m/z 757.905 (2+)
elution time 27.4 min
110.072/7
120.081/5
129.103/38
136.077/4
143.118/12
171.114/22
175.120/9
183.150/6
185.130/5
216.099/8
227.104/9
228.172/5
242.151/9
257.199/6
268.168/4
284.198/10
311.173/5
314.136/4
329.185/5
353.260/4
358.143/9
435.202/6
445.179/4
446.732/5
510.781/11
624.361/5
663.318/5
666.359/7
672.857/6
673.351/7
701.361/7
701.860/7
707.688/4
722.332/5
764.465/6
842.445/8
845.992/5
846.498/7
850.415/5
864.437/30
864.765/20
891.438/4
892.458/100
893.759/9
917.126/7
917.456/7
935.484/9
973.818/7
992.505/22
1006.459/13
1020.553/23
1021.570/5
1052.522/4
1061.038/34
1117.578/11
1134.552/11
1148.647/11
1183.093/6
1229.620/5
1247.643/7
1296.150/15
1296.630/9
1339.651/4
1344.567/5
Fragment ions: a_2 (143.118), b_2 (171.114), y_1 (175.120), b_3 (268.168), y_3 (435.202), y_5 (663.318), y_11++ (672.857), y_12++ (701.361), y_12++ M+1 (701.860), y_7 (891.438), y_8 (1006.459), y_9 (1134.552), y_10-H2O (1229.620), y_10 (1247.643)
Best hit: LGPIKDLDLDMER
P(correct): 99%
Calculated mass: 1513.7810 Da | Explained intensity: 17% | Bonds covered: 9 of 12 | Protein: Sporulation protein, YlmC/YmxH (DEACI_0179, A0A8S0W563) | Residues: 20-32 | Taxon: Acididesulfobacillus acetoxydans | Precursor neutral mass: 1513.795 Da | Residues whose order the peaks leave open: L7-D8, L9-D10, M11-E12
Probably mixed in: IGLASPEMIHNWSYGEVKKPETINYR/4 at m/z 758.89, with b_3 (284.198), y_5 (666.359), y_7 (892.458), y_8 (1020.553), y_9 (1148.647)

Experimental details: Biological source: Acididesulfobacillus acetoxydans. Experimental condition: strain: DSM 29876; material: cells; medium: anoxic basal medium with glycerol and yeast extract; time: mid-exponential phase; treatment: sulfate as electron acceptor (20 mM sulfate). Cleaved with trypsin. Precursors were fragmented using HCD; instrument: Orbitrap Exploris 480.